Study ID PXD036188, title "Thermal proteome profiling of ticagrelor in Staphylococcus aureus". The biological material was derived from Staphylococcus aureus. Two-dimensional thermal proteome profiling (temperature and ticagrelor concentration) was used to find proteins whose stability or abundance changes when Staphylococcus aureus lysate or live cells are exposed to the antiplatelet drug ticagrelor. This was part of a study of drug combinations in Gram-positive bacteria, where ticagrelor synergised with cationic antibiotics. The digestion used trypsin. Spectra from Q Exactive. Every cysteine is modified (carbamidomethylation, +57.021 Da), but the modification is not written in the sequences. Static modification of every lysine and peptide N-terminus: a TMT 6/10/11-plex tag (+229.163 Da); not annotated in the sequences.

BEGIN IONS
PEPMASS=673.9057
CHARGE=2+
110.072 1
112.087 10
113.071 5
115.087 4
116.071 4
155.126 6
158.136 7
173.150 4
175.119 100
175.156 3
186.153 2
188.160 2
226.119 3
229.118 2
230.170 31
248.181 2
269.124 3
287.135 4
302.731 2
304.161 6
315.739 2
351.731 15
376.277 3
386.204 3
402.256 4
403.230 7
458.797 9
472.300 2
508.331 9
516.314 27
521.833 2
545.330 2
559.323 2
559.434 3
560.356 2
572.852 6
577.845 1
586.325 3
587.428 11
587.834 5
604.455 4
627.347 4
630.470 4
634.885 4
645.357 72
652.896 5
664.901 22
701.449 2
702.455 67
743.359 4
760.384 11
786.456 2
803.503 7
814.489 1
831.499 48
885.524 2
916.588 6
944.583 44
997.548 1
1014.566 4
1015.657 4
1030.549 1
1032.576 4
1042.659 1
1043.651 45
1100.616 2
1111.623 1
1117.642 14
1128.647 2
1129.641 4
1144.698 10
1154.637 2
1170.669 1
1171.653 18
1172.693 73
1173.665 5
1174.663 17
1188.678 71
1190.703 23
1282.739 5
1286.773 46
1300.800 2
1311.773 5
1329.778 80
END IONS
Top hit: KDEIVER
Confidence: very strong
Competing matches: none in contention
Molecular formula: C53[13C]8H105N13[15N]2O18; Cleavages seen: 6 of 6; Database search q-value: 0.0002; Neutral mass: 1345.797 Da; Stretches of unproven order: none
Assigned peaks:
| m/z | ion |
|---|---|
| 175.119 | y1 |
| 304.161 | y2 |
| 403.230 | y3 |
| 516.314 | y4 |
| 645.357 | y5 |
| 760.384 | y6 |
| 587.428 | b1 |
| 702.455 | b2 |
| 831.499 | b3 |
| 944.583 | b4 |
| 1043.651 | b5 |
| 1172.693 | b6 |
| 287.135 | y2-NH3 |
| 386.204 | y3-NH3 |
| 627.347 | y5-H2O |
| 743.359 | y6-NH3 |
| 577.845 | b6-H2O++ |
| 559.434 | a1 |
| 803.503 | a3 |
| 916.588 | a4 |
| 1015.657 | a5 |
| 1144.698 | a6 |
| 664.901 | prec-H2O++ |
| 229.118 | VE internal |
| 112.087 | imm. R-NH3 |
| 230.170 | cleaved tag |